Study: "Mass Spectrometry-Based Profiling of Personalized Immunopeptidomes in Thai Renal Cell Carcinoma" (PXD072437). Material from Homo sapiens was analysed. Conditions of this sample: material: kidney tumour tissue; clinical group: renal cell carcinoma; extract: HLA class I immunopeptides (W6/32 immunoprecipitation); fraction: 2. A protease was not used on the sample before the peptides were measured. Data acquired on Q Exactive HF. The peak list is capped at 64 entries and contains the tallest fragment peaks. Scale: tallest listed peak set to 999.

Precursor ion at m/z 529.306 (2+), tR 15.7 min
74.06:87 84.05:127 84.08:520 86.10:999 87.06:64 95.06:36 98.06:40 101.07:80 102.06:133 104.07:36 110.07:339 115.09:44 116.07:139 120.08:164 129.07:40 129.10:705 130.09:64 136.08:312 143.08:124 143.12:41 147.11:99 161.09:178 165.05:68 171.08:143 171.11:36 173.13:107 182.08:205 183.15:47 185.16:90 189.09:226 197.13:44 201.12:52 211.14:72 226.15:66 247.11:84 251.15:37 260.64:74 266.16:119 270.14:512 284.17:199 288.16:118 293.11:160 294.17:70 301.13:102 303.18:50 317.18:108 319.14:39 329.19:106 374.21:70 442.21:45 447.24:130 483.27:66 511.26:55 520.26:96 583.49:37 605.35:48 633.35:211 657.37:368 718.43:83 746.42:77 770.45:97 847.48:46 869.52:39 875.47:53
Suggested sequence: STVLPLYHK (99%)
Calculated monoisotopic mass: 1056.5968 Da
Explained intensity: 66%
Backbone bonds with an ion: 6 of 8
Protein match: Sphingosine 1-phosphate receptor 1 (S1PR1, P21453)
Taxon: Homo sapiens
Observed mass: 1056.597 Da
Interpreted peaks: 86.10 is imm. L/I, 129.10 is y1-H2O, 84.08 is imm. K-NH3, 270.14 is b3-H2O, 657.37 is y5, 110.07 is imm. H, 136.08 is imm. Y, 189.09 is b2, 284.17 is y2, 161.09 is a2, 171.08 is b2-H2O, 447.24 is y3, 266.16 is y2-H2O, 288.16 is b3, 173.13 is int. TV-CO, 329.19 is y5²⁺, 301.13 is int. YH, 147.11 is y1, 770.45 is y6, 74.06 is imm. T, 211.14 is int. LP, 374.21 is int. PLY, 130.09 is y1-NH3, 511.26 is int. PLYH, 201.12 is int. TV, 183.15 is int. LP-CO, 869.52 is y7